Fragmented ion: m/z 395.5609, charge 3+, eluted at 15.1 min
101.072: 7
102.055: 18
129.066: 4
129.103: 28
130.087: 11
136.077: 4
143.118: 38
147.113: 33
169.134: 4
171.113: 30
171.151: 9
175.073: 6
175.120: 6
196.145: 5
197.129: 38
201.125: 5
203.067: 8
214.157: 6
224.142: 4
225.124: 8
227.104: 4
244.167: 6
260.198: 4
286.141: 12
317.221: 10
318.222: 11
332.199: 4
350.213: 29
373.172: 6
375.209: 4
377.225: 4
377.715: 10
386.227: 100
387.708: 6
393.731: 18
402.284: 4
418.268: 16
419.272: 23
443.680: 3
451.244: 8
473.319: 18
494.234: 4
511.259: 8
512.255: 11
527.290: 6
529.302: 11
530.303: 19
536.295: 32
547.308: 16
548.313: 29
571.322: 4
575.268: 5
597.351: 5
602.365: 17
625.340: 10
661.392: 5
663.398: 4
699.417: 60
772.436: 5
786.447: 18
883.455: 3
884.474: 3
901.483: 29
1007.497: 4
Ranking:
- IGLDSPEAVRK: confident
Modified residues: none
Monoisotopic mass: 1183.6561 Da
Precursor error: +4.0 ppm
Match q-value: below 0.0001
Neutral mass: 1183.661 Da
Order not fixed by the main ion series: V9-R10
What each peak is: 102.055: imm. E; 129.103: y1-H2O; 130.087: y1-NH3; 143.118: a2; 147.113: y1; 171.113: b2; 175.073: int. DS-CO; 203.067: int. DS; 227.104: int. PE; 286.141: int. GLD; 350.213: y6++; 373.172: int. GLDS; 393.731: y7++; 402.284: y3; 451.244: y8++; 473.319: y4; 527.290: y10-H2O++; 536.295: y10++; 602.365: y5; 699.417: y6; 786.447: y7; 883.455: y8-H2O; 901.483: y8

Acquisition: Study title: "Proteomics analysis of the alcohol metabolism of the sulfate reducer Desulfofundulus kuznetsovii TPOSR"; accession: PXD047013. The biological material was derived from Desulfofundulus sp. TPOSR. Sample details: strain: TPOSR (DSM 110707); genome: GCF_011393055.1; material: cells; treatment: lactate (20 mM) as electron donor; time: mid-exponential phase. Protease used: trypsin. Instrument used: Orbitrap Exploris 480. Fragmentation used: HCD.